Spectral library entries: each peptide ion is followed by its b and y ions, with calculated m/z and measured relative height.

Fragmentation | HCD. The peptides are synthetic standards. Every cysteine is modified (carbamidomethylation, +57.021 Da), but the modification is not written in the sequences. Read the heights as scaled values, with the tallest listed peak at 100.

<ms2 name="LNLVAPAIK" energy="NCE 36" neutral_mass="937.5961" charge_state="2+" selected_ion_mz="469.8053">
<MZ>147.113 214.647 228.134 250.166 260.197 331.234 341.218 413.263 428.287 440.287 499.324 598.392 608.377 679.414 711.476 825.519</MZ>
<intensity>10.9 0.5 81.9 0.1 27.9 8.5 9.7 0.2 100.0 0.2 58.5 26.7 0.8 0.5 14.4 5.4</intensity>
<assignment>"y1" "y4²⁺" "b2" "y5²⁺" "y2" "y3" "b3" "y8²⁺" "y4" "b4" "y5" "y6" "b6" "b7" "y7" "y8"</assignment>
</ms2>

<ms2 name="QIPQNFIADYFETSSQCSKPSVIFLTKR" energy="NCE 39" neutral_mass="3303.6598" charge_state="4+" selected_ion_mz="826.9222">
<MZ>175.119 242.150 303.214 339.203 404.262 467.261 517.346 530.829 581.304 664.414 718.408 728.373 777.498 825.953 841.457 869.469 876.567 912.494 919.993 963.599 984.515 1027.521 1058.049 1059.541 1060.651 1139.580 1188.746 1275.778 1435.809 1563.868</MZ>
<intensity>41.5 17.7 7.4 4.8 17.0 2.4 13.1 3.4 10.4 25.1 7.2 13.2 15.9 4.9 4.6 6.5 3.2 2.1 10.8 7.2 8.9 5.8 2.8 2.7 100.0 2.2 10.2 14.8 11.1 2.7</intensity>
<assignment>"y1" "b2" "y2" "b3" "y3" "b4" "y4" "y9²⁺" "b5" "y5" "y12²⁺" "b6" "y6" "y14²⁺" "b7" "y15²⁺" "y7" "b8" "y16²⁺" "y8" "y17²⁺" "b9" "y18²⁺" "y27³⁺" "y9" "y19²⁺" "y10" "y11" "y12" "y13"</assignment>
</ms2>

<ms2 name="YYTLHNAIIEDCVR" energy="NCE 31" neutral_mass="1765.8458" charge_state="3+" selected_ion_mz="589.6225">
<MZ>175.119 217.613 274.187 275.126 327.134 396.189 396.687 428.182 432.206 434.218 488.748 549.245 613.801 670.343 678.288 720.867 791.372 792.367 802.398 863.405 904.456 975.493 976.489 1089.536 1226.595</MZ>
<intensity>10.6 0.5 3.7 0.6 9.7 4.1 6.2 2.2 9.6 23.2 0.6 38.7 28.4 4.2 84.9 19.2 100.0 38.8 14.9 40.8 15.8 12.0 25.6 17.4 3.1</intensity>
<assignment>"y1" "y3²⁺" "y2" "y4²⁺" "b2" "y6²⁺" "b6²⁺" "b3" "b7²⁺" "y3" "b8²⁺" "y4" "y10²⁺" "y11²⁺" "y5" "y12²⁺" "y6" "b6" "y13²⁺" "b7" "y7" "y8" "b8" "y9" "y10"</assignment>
</ms2>

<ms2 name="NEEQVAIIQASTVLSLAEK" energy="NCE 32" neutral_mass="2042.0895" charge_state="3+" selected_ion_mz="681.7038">
<MZ>147.113 244.093 276.155 347.193 373.135 460.277 501.194 547.309 600.262 660.393 671.299 759.461 784.384 860.509 897.468 947.541 1018.578 1146.636 1259.721</MZ>
<intensity>20.1 47.9 15.6 34.0 30.1 20.2 32.3 71.0 35.3 100.0 83.4 44.9 100.0 48.3 17.8 88.1 94.7 43.8 7.8</intensity>
<assignment>"y1" "b2" "y2" "y3" "b3" "y4" "b4" "y5" "b5" "y6" "b6" "y7" "b7" "y8" "b8" "y9" "y10" "y11" "y12"</assignment>
</ms2>

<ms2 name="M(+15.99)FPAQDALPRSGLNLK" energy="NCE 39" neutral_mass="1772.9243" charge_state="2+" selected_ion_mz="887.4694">
<MZ>147.113 260.197 295.111 374.240 392.164 631.377 740.418 884.531 997.615 1068.652 1479.828</MZ>
<intensity>100.0 37.7 37.0 18.0 21.0 20.1 21.1 66.5 25.6 60.7 35.0</intensity>
<assignment>"y1" "y2" "b2" "y3" "b3" "y6" "y14²⁺" "y8" "y9" "y10" "y14"</assignment>
</ms2>

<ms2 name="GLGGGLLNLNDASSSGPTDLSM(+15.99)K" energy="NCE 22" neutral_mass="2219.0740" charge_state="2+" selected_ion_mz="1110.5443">
<MZ>147.113 294.148 381.180 455.261 494.264 568.345 609.291 682.388 795.472 807.392 864.413 883.417 909.515 951.445 968.470 996.981 1024.542 1025.491 1038.477 1095.579 1125.509 1182.611 1196.546 1311.573 1356.675 1425.616 1538.700 1652.743 1765.827</MZ>
<intensity>11.8 32.9 66.1 53.3 58.6 80.0 23.9 26.7 50.9 47.6 74.6 33.4 23.9 51.6 22.6 18.5 33.5 69.3 74.5 31.5 79.5 22.8 52.1 53.1 23.8 100.0 34.9 52.2 25.0</intensity>
<assignment>"y1" "y2" "y3" "b6" "y4" "b7" "y5" "b8" "b9" "y7" "y8" "y17²⁺" "b10" "y9" "y19²⁺" "y20²⁺" "b11" "y21²⁺" "y10" "b12" "y11" "b13" "y12" "y13" "b15" "y14" "y15" "y16" "y17"</assignment>
</ms2>

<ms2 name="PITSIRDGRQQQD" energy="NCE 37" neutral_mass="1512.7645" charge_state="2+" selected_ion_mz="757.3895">
<MZ>211.144 262.103 312.192 399.224 498.783 562.812 626.841 652.321 690.871 731.343 783.436 846.370</MZ>
<intensity>68.7 20.6 34.3 21.5 31.9 16.7 26.7 22.2 60.0 100.0 68.9 27.4</intensity>
<assignment>"b2" "y2" "b3" "b4" "b9²⁺" "b10²⁺" "b11²⁺" "y11²⁺" "b12²⁺" "y6" "b7" "y7"</assignment>
</ms2>

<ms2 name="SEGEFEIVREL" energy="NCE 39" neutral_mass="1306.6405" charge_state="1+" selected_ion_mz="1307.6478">
<MZ>217.082 274.103 403.146 417.246 516.314 550.214 629.398 679.257 758.441 891.409 905.509 1047.510 1091.573 1176.553</MZ>
<intensity>95.8 92.8 100.0 27.9 61.7 42.5 53.7 49.6 11.4 5.6 42.9 23.0 41.3 8.7</intensity>
<assignment>"b2" "b3" "b4" "y3" "y4" "b5" "y5" "b6" "y6" "b8" "y7" "b9" "y9" "b10"</assignment>
</ms2>